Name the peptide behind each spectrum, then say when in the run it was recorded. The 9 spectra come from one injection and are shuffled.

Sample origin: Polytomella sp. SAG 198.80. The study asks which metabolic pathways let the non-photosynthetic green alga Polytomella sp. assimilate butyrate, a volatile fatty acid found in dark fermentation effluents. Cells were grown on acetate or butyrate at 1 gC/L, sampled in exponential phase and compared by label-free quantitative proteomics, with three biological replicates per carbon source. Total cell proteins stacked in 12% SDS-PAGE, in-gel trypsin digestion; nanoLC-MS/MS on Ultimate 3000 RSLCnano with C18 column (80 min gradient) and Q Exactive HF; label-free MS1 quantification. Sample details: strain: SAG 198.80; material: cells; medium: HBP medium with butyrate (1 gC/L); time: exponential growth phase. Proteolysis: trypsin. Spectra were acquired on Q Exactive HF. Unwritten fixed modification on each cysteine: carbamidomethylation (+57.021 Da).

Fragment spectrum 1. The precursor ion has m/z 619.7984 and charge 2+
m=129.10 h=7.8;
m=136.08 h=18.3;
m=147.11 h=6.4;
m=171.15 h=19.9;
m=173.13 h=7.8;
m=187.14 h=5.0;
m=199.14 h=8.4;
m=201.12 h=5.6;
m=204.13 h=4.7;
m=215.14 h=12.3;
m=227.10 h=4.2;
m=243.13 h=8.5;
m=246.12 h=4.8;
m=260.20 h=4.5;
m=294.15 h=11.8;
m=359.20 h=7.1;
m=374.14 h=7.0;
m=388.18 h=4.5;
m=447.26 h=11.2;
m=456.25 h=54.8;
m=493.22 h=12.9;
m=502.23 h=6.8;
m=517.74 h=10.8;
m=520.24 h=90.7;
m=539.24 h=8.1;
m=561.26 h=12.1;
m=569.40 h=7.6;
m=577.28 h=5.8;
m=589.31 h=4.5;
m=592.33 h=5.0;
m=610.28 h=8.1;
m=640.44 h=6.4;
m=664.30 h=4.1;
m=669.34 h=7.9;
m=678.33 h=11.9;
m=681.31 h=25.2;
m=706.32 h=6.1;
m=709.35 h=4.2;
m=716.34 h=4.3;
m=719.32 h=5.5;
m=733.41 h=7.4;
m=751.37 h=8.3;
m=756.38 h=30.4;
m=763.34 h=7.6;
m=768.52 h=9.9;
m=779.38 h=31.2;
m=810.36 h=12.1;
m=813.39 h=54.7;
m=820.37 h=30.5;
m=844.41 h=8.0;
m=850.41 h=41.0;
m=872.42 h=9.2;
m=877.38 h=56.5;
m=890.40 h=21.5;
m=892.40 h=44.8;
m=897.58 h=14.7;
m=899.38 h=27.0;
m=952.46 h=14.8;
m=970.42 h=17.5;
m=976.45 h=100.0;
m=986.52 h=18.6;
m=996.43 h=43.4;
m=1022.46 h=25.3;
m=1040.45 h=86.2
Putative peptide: VVYGGGWPEM[Oxidation]K, near certain
Ions assigned: y1-H2O at 129.10 | Y immonium at 136.08 | y1 at 147.11 | a2 at 171.15 | b2 at 199.14 | y2 at 294.15 | int PEM[Oxidation] at 374.14 | y4-CH4SO at 456.25 | y4-H2O at 502.23 | y4 at 520.24 | y10-H2O++ at 561.26 | y5 at 706.32 | y6 at 763.34 | y8-CH4SO at 813.39 | y7 at 820.37 | y8 at 877.38 | y9-CH4SO at 976.45 | y9 at 1040.45
RT (min): 19.9

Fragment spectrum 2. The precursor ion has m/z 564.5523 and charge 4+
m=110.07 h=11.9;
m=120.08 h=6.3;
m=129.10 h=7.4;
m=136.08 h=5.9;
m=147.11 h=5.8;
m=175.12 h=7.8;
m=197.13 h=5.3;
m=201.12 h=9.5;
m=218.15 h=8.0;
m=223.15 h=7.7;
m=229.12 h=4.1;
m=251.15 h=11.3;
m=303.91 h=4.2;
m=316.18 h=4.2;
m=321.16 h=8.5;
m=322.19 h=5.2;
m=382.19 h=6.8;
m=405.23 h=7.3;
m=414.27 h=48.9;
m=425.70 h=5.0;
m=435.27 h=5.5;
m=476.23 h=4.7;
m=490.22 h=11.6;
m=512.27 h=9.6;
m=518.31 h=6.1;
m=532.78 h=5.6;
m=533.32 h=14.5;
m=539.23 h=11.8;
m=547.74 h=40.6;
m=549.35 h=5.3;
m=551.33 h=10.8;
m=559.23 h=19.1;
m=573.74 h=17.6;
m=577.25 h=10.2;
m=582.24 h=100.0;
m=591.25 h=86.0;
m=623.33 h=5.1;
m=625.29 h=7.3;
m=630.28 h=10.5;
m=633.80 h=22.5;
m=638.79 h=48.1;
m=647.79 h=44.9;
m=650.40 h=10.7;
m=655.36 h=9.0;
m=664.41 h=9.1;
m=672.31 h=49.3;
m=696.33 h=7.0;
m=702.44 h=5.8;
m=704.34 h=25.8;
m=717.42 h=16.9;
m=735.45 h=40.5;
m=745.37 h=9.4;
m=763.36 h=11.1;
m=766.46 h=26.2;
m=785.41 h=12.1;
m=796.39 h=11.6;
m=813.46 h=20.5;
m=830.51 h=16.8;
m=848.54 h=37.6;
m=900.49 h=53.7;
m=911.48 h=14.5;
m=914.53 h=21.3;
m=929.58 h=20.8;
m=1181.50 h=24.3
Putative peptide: HIFNHNSEDSLLLALHPVAK, near certain
Ions assigned: H immonium at 110.07 | F immonium at 120.08 | y1-H2O at 129.10 | y1 at 147.11 | int PV at 197.13 | y2-NH3 at 201.12 | y2 at 218.15 | a2 at 223.15 | b2 at 251.15 | int ALH at 322.19 | b6++ at 382.19 | int HPVA at 405.23 | y4 at 414.27 | b7++ at 425.70 | int LALH at 435.27 | b8++ at 490.22 | b4 at 512.27 | b9-NH3++ at 539.23 | b9++ at 547.74 | y5 at 551.33 | b10-H2O++ at 582.24 | b10++ at 591.25 | b11-H2O++ at 638.79 | b11++ at 647.79 | y6 at 664.41 | b12++ at 704.34 | y7 at 735.45 | b6-H2O at 745.37 | b6 at 763.36 | b14++ at 796.39 | y8 at 848.54 | b10 at 1181.50
RT (min): 31.7

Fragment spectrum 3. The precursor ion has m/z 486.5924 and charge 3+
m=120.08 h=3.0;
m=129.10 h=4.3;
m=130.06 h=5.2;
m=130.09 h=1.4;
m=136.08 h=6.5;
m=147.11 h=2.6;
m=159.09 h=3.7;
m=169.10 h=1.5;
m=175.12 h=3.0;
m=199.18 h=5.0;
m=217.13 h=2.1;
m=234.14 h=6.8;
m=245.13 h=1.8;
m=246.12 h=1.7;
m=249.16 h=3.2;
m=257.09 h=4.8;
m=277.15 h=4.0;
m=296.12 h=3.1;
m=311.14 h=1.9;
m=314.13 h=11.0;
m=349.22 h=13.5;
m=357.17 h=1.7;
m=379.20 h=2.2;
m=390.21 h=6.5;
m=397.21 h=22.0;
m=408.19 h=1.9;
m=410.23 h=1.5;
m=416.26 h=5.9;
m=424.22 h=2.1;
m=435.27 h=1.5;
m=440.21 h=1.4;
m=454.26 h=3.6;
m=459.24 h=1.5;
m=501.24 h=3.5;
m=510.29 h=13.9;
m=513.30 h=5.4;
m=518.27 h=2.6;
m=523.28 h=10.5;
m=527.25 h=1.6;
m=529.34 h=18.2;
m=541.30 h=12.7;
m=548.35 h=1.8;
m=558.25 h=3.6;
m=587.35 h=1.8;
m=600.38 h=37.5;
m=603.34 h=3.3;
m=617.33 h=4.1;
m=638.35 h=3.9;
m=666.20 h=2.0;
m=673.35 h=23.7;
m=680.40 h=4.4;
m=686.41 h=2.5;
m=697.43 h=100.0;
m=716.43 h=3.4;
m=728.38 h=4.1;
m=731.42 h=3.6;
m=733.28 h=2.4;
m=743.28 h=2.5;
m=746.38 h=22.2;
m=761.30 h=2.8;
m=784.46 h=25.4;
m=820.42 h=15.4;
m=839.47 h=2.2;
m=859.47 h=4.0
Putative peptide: KVPESPFYLYSK, near certain
Ions assigned: F immonium at 120.08 | y1-H2O at 129.10 | y1-NH3 at 130.09 | Y immonium at 136.08 | y1 at 147.11 | y2 at 234.14 | int PES-H2O at 296.12 | int PES at 314.13 | y3-H2O at 379.20 | y3 at 397.21 | int PFY at 408.19 | int FYL at 424.22 | int YLY at 440.21 | b4 at 454.26 | y7++ at 459.24 | y4 at 510.29 | a5 at 513.30 | b5-H2O at 523.28 | int YLYS at 527.25 | b5 at 541.30 | int PESPF at 558.25 | b6 at 638.35 | y5 at 673.35 | y6 at 820.42
RT (min): 27.6

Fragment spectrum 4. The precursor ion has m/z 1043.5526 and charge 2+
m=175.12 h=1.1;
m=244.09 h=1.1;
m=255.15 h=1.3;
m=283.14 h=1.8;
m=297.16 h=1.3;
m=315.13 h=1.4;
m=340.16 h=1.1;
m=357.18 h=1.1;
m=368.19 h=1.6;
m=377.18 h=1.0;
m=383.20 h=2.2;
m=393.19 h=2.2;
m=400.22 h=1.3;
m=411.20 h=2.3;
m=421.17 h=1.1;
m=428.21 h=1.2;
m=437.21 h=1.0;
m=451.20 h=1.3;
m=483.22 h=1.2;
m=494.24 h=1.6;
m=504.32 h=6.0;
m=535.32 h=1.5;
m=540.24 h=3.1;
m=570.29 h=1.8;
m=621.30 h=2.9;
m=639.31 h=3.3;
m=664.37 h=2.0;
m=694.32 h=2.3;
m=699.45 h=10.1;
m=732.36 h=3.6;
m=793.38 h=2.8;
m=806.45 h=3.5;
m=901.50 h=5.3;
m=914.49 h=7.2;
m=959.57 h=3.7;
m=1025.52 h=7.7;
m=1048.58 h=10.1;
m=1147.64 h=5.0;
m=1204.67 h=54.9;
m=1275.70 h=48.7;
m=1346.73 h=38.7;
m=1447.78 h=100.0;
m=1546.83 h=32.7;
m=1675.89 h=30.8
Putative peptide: GPGAGAEVTAAGVFSDIIQAVR, near certain
Ions assigned: y1 at 175.12 | a4 at 255.15 | b4 at 283.14 | b5 at 340.16 | a6 at 383.20 | b6-H2O at 393.19 | b6 at 411.20 | int PGAGAE at 483.22 | b7 at 540.24 | b8-H2O at 621.30 | b8 at 639.31 | y6 at 699.45 | b10-H2O at 793.38 | y8 at 901.50 | y9 at 1048.58 | y10 at 1147.64 | y11 at 1204.67 | y12 at 1275.70 | y13 at 1346.73 | y14 at 1447.78 | y15 at 1546.83 | y16 at 1675.89
RT (min): 64.3

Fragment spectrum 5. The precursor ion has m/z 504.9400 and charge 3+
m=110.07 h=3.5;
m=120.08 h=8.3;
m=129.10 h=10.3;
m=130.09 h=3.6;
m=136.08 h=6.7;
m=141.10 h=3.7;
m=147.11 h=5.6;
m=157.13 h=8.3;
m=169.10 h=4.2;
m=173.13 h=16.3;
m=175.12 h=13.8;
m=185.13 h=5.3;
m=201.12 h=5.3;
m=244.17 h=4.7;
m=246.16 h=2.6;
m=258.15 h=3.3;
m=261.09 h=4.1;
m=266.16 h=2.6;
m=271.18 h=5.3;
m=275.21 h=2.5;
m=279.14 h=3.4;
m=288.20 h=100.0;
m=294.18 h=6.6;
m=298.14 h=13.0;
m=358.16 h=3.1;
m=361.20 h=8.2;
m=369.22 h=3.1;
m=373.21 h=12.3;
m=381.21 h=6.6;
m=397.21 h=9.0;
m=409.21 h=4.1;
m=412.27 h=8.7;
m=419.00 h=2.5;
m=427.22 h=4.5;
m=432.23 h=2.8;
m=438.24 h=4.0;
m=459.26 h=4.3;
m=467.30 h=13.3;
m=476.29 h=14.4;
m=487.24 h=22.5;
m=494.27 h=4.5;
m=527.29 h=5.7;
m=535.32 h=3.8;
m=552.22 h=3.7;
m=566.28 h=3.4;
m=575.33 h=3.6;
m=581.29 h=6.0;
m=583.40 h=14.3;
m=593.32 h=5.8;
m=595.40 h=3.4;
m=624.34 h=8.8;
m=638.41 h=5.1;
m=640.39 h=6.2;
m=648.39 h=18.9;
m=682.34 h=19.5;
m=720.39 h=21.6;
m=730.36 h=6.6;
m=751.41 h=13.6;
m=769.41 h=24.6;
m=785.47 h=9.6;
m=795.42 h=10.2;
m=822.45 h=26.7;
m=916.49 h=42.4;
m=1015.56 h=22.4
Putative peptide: SLPAEVFELDHKK, near certain
Ions assigned: H immonium at 110.07 | F immonium at 120.08 | y1-H2O at 129.10 | y1-NH3 at 130.09 | y1 at 147.11 | a2 at 173.13 | b2 at 201.12 | y2 at 275.21 | int PAE at 298.14 | int ELD at 358.16 | b4 at 369.22 | int PAEV at 397.21 | y3 at 412.27 | y11+++ at 438.24 | y4 at 527.29 | y5 at 640.39 | y6-H2O at 751.41 | y6 at 769.41 | y7 at 916.49 | y8 at 1015.56
RT (min): 24.5

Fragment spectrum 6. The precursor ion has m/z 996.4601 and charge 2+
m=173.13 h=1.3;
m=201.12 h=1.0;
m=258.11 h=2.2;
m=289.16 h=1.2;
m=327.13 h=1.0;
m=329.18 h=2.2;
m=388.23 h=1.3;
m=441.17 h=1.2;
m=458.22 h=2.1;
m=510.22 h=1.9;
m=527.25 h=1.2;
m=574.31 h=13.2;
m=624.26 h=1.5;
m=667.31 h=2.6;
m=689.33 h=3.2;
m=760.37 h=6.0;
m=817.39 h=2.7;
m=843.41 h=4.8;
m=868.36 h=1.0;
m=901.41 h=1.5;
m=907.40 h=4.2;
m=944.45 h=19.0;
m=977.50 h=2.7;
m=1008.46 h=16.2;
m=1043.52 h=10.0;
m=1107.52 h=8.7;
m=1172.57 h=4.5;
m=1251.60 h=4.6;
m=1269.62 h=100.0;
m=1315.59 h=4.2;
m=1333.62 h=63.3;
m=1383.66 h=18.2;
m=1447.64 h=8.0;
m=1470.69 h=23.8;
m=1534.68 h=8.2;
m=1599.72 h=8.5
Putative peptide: SLQESNPEVTM[Oxidation]ADWVNR, near certain
Ions assigned: a2 at 173.13 | b2 at 201.12 | int QE at 258.11 | y2 at 289.16 | b3 at 329.18 | y3 at 388.23 | b4 at 458.22 | b5-H2O at 527.25 | y4 at 574.31 | y11++ at 667.31 | y5 at 689.33 | y6 at 760.37 | y7-CH4SO at 843.41 | b8-NH3 at 868.36 | y7 at 907.40 | y8-CH4SO at 944.45 | y8 at 1008.46 | y9-CH4SO at 1043.52 | y9 at 1107.52 | y10-CH4SO at 1172.57 | y11-CH4SO at 1269.62 | y11-H2O at 1315.59 | y11 at 1333.62 | y12-CH4SO at 1383.66 | y12 at 1447.64 | y13-CH4SO at 1470.69 | y13 at 1534.68
RT (min): 24.6

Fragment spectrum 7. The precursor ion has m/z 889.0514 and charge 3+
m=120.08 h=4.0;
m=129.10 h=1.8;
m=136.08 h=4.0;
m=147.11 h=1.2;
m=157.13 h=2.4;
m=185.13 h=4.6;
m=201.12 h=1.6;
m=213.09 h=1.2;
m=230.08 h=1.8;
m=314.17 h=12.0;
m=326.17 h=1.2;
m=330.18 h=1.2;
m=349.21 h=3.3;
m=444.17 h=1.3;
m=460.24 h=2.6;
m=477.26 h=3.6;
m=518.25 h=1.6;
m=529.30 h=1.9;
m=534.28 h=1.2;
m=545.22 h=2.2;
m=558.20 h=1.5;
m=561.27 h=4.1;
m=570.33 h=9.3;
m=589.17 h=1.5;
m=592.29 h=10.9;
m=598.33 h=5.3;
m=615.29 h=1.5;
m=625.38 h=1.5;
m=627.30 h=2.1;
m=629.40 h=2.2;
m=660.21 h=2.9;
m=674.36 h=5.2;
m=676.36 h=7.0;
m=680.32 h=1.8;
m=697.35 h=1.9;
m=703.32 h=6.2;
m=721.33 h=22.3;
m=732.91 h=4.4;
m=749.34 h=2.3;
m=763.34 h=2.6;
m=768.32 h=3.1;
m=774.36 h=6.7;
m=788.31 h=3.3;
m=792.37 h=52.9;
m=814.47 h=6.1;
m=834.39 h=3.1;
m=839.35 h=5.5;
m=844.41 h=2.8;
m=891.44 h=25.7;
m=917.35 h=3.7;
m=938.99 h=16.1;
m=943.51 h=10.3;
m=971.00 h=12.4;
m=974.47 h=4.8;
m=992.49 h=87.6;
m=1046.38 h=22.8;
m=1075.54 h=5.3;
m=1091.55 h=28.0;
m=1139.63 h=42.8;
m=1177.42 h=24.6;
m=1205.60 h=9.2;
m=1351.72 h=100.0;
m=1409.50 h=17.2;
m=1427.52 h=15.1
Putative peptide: NDDDEAKEEMYSFVTVAEDQTTK, near certain
Ions assigned: F immonium at 120.08 | y1-H2O at 129.10 | Y immonium at 136.08 | y1 at 147.11 | int VT at 201.12 | b2 at 230.08 | y3 at 349.21 | int AEDQ at 444.17 | y4-NH3 at 460.24 | y4 at 477.26 | b5 at 589.17 | y5 at 592.29 | b6 at 660.21 | y6-H2O at 703.32 | y6 at 721.33 | y7-H2O at 774.36 | b7 at 788.31 | y7 at 792.37 | y8 at 891.44 | b8 at 917.35 | y9-H2O at 974.47 | y9 at 992.49 | b9 at 1046.38 | y10 at 1091.55 | b10 at 1177.42 | b12-H2O at 1409.50 | b12 at 1427.52
Looks chimeric with: AIELPDPVENAGAQLIK, 2+, precursor 889.49. Ions: b2 at 185.13 | b3 at 314.17 | y6 at 629.40 | y9 at 943.51 | y11 at 1139.63 | y13 at 1351.72
RT (min): 44.2

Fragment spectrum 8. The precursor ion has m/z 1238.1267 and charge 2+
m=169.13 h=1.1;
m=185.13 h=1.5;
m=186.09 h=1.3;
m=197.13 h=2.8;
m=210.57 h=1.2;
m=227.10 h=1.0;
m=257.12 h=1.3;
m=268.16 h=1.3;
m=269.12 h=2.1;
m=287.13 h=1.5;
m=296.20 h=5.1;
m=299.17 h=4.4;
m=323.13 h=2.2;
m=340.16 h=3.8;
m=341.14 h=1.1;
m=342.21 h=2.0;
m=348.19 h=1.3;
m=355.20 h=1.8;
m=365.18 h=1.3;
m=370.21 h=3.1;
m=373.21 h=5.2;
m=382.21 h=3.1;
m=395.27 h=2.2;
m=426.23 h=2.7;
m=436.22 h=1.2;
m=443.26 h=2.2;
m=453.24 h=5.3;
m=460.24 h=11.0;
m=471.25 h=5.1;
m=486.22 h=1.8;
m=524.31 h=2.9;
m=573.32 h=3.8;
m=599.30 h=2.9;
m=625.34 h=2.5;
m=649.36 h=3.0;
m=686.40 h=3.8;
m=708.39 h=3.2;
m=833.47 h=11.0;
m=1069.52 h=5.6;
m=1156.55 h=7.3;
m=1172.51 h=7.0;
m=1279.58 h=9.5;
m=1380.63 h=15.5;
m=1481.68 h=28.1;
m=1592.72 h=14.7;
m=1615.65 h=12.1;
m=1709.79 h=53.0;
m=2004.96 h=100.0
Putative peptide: LANATPVVVETTSDEDFLLSPEK, near certain
Ions assigned: int PV-CO at 169.13 | b2 at 185.13 | int AN at 186.09 | int PV at 197.13 | int PE at 227.10 | int ANA at 257.12 | int NAT-H2O at 269.12 | int NAT at 287.13 | int PVV at 296.20 | b3 at 299.17 | a4 at 342.21 | y3-H2O at 355.20 | b4 at 370.21 | y3 at 373.21 | a5 at 443.26 | b5-H2O at 453.24 | y4 at 460.24 | b5 at 471.25 | int PVVVE at 524.31 | y5 at 573.32 | b7-H2O at 649.36 | y6 at 686.40 | y7 at 833.47 | y12 at 1380.63 | y13 at 1481.68 | y14-H2O at 1592.72 | y15 at 1709.79
RT (min): 45.1

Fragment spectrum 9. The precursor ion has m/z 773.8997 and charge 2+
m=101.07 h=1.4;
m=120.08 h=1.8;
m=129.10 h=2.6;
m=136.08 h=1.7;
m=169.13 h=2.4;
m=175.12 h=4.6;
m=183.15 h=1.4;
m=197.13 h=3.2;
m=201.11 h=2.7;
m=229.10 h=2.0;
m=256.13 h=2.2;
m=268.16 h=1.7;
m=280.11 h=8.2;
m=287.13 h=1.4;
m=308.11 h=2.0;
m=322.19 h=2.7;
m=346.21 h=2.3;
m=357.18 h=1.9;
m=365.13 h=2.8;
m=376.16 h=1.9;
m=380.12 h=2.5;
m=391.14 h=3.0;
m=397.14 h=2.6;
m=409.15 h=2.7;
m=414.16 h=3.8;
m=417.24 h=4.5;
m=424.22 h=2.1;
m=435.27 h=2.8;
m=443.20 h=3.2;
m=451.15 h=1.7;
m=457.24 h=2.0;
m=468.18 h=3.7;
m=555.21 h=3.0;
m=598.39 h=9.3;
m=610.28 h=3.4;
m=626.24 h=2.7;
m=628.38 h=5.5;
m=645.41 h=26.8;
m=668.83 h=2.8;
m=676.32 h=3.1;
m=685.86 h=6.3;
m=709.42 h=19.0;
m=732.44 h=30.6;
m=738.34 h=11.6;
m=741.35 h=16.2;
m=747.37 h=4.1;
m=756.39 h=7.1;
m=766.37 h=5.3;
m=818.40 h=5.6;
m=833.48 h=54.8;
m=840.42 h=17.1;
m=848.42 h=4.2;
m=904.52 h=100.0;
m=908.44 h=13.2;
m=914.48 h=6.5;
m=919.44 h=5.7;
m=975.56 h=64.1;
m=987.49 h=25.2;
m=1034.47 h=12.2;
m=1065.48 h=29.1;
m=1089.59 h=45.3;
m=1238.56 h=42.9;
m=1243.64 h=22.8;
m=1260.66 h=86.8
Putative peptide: SAQGNNAATSPLLFR, near certain
Ions assigned: Q immonium at 101.07 | F immonium at 120.08 | y1 at 175.12 | b3 at 287.13 | y2 at 322.19 | int ATSP at 357.18 | y7++ at 417.24 | y3 at 435.27 | b6-NH3 at 555.21 | b7-NH3 at 626.24 | y5-NH3 at 628.38 | y5 at 645.41 | y13-H2O++ at 685.86 | y6 at 732.44 | y7 at 833.48 | y8 at 904.52 | y9 at 975.56 | y10 at 1089.59 | y12-NH3 at 1243.64 | y12 at 1260.66
RT (min): 28.2